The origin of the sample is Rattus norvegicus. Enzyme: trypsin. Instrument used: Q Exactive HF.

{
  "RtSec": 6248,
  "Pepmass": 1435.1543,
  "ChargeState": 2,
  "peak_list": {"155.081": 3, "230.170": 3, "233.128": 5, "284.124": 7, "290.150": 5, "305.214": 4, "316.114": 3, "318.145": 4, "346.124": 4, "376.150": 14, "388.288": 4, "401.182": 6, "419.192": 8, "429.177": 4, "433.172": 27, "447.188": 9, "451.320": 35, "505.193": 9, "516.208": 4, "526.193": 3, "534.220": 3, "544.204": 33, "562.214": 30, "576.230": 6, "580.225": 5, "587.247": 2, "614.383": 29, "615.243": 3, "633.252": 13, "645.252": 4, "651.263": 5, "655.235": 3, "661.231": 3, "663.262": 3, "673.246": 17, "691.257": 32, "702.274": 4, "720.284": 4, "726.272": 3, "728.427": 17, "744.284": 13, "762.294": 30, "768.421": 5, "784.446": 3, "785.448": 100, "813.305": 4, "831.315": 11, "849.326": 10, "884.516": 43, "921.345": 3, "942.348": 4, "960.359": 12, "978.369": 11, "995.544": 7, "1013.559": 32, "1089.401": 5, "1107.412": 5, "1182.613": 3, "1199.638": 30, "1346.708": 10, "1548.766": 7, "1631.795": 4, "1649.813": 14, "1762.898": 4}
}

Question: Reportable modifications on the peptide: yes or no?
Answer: Yes, list acetylation on the N-terminus and a TMTpro tag on K22.

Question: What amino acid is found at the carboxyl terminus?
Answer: Lysine, i.e. K.

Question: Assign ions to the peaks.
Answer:
| m/z | ion |
|---|---|
| 451.320 | y1 |
| 614.383 | y2 |
| 728.427 | y3 |
| 785.448 | y4 |
| 884.516 | y5 |
| 1013.559 | y6 |
| 1199.638 | y7 |
| 1346.708 | y8 |
| 1548.766 | y10 |
| 1649.813 | y11 |
| 1762.898 | y12 |
| 284.124 | b3 |
| 447.188 | b4 |
| 562.214 | b5 |
| 691.257 | b6 |
| 762.294 | b7 |
| 849.326 | b8 |
| 978.369 | b9 |
| 1107.412 | b10 |
| 768.421 | y4-NH3 |
| 995.544 | y6-H2O |
| 1182.613 | y7-NH3 |
| 1631.795 | y11-H2O |
| 429.177 | b4-H2O |
| 544.204 | b5-H2O |
| 673.246 | b6-H2O |
| 744.284 | b7-H2O |
| 831.315 | b8-H2O |
| 960.359 | b9-H2O |
| 1089.401 | b10-H2O |
| 419.192 | a4 |
| 534.220 | a5 |
| 663.262 | a6 |
| 155.081 | GP internal |
| 316.114 | DEA internal |
| 318.145 | GPY internal |
| 346.124 | SEE internal |
| 376.150 | PYD internal |
| 433.172 | GPYD internal |
| 505.193 | PYDE internal |
| 576.230 | PYDEA internal |
| 305.214 | cleaved tag |

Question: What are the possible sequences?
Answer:
#1 (ac)-SGPYDEASEEITDSFWEVGNYK(tmtpro) (confidence 99%)

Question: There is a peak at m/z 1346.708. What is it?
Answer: At m/z 1346.708: y8, corresponding to the last 8 residues (FWEVGNYK), charge 1+.